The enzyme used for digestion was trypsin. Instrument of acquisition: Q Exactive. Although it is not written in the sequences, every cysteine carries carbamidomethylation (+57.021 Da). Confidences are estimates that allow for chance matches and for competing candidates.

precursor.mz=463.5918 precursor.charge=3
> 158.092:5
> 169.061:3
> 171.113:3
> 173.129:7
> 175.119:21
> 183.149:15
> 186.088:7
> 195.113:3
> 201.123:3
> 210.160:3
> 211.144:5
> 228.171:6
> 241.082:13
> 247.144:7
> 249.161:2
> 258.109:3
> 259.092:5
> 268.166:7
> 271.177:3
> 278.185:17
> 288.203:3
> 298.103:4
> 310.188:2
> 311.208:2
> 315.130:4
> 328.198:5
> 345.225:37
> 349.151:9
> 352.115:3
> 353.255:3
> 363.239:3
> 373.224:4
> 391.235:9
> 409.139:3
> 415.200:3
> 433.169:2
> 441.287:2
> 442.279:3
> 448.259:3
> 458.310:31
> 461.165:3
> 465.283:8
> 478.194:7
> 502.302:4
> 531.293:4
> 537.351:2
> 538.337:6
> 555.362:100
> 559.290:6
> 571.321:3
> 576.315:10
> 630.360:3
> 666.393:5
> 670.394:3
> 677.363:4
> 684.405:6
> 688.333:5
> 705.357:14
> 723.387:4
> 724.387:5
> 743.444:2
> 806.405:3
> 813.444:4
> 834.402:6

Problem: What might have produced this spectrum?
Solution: KVYGQEEPLGLR, 99%

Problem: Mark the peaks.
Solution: y1 (175.12) | y2 (288.20) | y3 (345.23) | y4 (458.31) | y5 (555.36) | y5(2+) (278.19) | y6 (684.41) | y7 (813.44) | b2 (228.17) | b3 (391.24) | b4 (448.26) | b5 (576.32) | b6 (705.36) | b7 (834.40) | y1-NH3 (158.09) | y2-NH3 (271.18) | y3-NH3 (328.20) | y4-NH3 (441.29) | y5-NH3 (538.34) | y6-H2O (666.39) | b2-H2O (210.16) | b2-NH3 (211.14) | b3-H2O (373.22) | b5-NH3 (559.29) | b6-NH3 (688.33) | a3 (363.24) | a6 (677.36) | a7 (806.41) | int. LG (171.11) | int. GQ (186.09) | int. EE-H2O (241.08) | int. QE (258.11) | int. EE (259.09) | int. PLG (268.17) | int. GQE (315.13) | int. YGQ (349.15) | int. YGQE (478.19)

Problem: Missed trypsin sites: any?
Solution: 1 skipped, after K1.